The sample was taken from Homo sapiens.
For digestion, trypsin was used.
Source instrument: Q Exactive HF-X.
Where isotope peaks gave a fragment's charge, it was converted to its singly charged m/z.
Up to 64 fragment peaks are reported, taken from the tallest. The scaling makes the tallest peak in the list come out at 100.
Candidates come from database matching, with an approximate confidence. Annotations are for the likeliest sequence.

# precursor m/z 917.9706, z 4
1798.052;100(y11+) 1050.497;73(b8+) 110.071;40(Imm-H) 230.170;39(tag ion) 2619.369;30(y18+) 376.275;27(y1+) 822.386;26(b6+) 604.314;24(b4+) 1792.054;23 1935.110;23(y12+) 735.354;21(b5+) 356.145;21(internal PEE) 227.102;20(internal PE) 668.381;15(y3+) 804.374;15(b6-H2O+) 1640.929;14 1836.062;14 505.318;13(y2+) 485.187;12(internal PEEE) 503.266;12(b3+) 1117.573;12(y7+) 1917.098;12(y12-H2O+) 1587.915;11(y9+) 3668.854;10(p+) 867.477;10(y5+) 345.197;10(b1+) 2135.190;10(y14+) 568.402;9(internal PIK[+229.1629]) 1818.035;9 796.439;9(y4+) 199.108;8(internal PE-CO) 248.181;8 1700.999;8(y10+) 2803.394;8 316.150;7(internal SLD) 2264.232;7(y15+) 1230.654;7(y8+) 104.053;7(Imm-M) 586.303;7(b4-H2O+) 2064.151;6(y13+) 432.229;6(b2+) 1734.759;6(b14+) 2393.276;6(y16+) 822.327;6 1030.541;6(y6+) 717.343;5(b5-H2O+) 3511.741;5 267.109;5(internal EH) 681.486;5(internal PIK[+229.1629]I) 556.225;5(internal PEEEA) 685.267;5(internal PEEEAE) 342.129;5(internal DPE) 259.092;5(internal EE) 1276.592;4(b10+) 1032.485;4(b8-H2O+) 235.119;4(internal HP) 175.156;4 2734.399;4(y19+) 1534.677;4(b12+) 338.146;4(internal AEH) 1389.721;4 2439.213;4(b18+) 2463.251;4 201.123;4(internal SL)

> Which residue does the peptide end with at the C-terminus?
K, that is, lysine.

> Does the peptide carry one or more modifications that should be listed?
Affirmative: a TMT 6/10/11-plex tag on the N-terminus, a TMT 6/10/11-plex tag on K18 and a TMT 6/10/11-plex tag on K26.

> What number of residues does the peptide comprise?
Number of residues: 26.

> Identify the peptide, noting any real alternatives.
[+229.1629]-DSATMSLDPEEEAEHPIK[+229.1629]ISYAQYEK[+229.1629]
Confidence: 0.99